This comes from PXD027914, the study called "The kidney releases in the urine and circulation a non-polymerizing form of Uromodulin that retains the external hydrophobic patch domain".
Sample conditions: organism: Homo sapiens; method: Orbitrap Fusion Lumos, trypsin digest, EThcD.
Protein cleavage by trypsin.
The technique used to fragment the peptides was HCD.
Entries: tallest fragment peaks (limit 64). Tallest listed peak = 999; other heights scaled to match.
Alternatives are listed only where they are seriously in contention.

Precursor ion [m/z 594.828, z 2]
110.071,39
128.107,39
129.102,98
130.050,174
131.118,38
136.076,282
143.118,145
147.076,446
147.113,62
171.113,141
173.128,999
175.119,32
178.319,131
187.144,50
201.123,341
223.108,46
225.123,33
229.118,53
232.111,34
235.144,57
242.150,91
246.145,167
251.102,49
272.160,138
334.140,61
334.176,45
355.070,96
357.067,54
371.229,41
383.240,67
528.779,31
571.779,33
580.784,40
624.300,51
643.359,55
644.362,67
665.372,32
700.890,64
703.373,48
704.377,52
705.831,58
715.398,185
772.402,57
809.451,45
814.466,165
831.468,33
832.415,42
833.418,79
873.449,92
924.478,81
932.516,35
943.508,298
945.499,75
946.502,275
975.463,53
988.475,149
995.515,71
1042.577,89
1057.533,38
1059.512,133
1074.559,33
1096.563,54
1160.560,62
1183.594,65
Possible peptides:
* KISDSLAVEVQ (prob. 99%)
PTMs: none
Monoisotopic mass: 1187.6398 Da
Backbone bonds with an ion: 5 of 10
Neutral mass: 1187.641 Da
Order not fixed by the main ion series: K1-L6
Annotation:
110.071,39 ?
128.107,39 ?
129.102,98 ?
130.050,174 y1-17
131.118,38 ?
136.076,282 ?
143.118,145 ?
147.076,446 y1
147.113,62 ?
171.113,141 ?
173.128,999 ?
175.119,32 ?
178.319,131 ?
187.144,50 ?
201.123,341 ?
223.108,46 ?
225.123,33 ?
229.118,53 y2-17
232.111,34 ?
235.144,57 ?
242.150,91 ?
246.145,167 y2
251.102,49 ?
272.160,138 internal-SLA
334.140,61 ?
334.176,45 ?
355.070,96 ?
357.067,54 ?
371.229,41 internal-SLAV
383.240,67 ?
528.779,31 ?
571.779,33 ?
580.784,40 ?
624.300,51 ?
643.359,55 ?
644.362,67 b6
665.372,32 ?
700.890,64 ?
703.373,48 ?
704.377,52 ?
705.831,58 ?
715.398,185 b7
772.402,57 ?
809.451,45 ?
814.466,165 b8
831.468,33 ?
832.415,42 ?
833.418,79 ?
873.449,92 ?
924.478,81 ?
932.516,35 ?
943.508,298 b9
945.499,75 ?
946.502,275 ?
975.463,53 ?
988.475,149 ?
995.515,71 ?
1042.577,89 b10
1057.533,38 ?
1059.512,133 ?
1074.559,33 ?
1096.563,54 ?
1160.560,62 ?
1183.594,65 ?